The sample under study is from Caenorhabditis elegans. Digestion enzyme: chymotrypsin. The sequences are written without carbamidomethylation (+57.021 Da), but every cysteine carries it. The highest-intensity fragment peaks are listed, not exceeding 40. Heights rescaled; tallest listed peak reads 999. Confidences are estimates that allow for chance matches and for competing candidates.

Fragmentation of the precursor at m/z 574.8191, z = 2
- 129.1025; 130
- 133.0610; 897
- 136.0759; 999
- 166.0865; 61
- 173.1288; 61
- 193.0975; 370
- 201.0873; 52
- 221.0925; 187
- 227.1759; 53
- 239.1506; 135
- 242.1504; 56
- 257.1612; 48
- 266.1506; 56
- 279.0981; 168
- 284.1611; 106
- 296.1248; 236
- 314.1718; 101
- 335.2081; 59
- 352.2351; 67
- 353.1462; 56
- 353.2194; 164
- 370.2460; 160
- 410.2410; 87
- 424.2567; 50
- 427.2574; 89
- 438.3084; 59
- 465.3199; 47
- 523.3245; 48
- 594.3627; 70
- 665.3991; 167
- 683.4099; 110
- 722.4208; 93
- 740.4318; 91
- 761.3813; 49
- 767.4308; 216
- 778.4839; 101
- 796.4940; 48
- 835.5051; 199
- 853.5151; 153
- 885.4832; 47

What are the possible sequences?
QKIIEALGYN (high)

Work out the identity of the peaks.
y1 (133.06); immonium Y (136.08); internal GY-CO (193.10); internal EA (201.09); internal GY (221.09); internal II (227.18); b2-H2O (239.15); internal ALG (242.15); b2 (257.16); y2-NH3 (279.10); y2 (296.12); internal IEA (314.17); b3-H2O (352.24); y3 (353.15); b3-NH3 (353.22); b3 (370.25); b8++ (427.26); b4-H2O (465.32); b5-H2O (594.36); b6-H2O (665.40); b6 (683.41); y7-H2O (761.38); b7-H2O (778.48); b7 (796.49); b8-H2O (835.51); b8 (853.52)

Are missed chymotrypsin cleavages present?
2 found, after L7 and Y9.

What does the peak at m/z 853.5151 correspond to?
m/z 853.5151 is b8: the first 8 residues (QKIIEALG), charge 1+.